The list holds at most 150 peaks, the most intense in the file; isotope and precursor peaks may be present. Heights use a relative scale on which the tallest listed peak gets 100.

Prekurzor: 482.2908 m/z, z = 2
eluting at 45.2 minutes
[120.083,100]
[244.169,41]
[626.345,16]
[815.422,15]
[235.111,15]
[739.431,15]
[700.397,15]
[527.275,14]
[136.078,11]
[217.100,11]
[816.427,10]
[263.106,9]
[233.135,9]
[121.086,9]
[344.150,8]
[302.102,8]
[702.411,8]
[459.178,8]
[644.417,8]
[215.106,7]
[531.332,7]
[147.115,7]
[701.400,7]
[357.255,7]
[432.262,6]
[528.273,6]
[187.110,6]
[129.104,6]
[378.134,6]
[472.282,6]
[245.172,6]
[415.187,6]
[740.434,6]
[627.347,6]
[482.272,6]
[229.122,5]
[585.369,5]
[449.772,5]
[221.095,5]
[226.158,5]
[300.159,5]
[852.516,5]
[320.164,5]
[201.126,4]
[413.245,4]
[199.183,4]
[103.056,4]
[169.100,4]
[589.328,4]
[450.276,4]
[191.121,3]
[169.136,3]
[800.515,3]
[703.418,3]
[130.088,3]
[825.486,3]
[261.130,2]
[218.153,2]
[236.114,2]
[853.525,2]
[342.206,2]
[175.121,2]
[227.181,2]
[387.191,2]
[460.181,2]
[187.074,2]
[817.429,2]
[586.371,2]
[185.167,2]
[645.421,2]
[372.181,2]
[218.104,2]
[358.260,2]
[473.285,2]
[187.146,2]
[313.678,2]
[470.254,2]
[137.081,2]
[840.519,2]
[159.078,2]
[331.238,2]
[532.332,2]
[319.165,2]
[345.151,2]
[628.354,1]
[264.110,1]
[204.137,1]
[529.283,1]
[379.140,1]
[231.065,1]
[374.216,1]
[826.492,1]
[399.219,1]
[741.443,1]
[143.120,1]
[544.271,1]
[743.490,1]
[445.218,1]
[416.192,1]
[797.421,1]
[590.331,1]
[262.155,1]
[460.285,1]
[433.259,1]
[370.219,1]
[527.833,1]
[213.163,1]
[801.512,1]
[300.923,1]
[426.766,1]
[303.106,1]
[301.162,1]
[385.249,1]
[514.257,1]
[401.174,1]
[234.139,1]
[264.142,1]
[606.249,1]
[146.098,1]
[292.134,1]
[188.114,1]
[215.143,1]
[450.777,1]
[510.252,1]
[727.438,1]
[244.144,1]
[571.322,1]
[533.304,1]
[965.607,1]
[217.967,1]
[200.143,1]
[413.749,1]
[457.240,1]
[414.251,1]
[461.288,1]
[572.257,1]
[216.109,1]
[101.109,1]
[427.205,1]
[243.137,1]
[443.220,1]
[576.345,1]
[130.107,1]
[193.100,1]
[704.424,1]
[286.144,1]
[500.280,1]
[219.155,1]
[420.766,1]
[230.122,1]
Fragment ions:
| m/z | ion |
|---|---|
| 175.121 | y1 +R |
| 432.262 | y4 +GSI |
| 531.332 | y5 +V |
| 644.417 | y6 +L |
| 743.490 | y7 +V |
| 800.515 | y8 +G |
| 221.095 | b2 +YG |
| 320.164 | b3 +V |
| 414.251 | y4-H2O |
| 193.100 | a2 |
| 136.078 | immonium Y |
| 137.081 | immonium Y isotope |
| 532.332 | y5 isotope |
| 645.421 | y6 isotope |
| 801.512 | y8 isotope |
Peptide: YGVLVGSIR (90%)
Molecular formula: C44H74N12O12 | Mass error: +12.6 ppm | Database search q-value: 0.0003 | Order taken from the database: G6-I8

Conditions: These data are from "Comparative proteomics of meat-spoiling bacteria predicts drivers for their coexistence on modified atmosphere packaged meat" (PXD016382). The enzyme used for digestion was trypsin. Acquisition details: instrument Q Exactive HF-X, fragmentation HCD.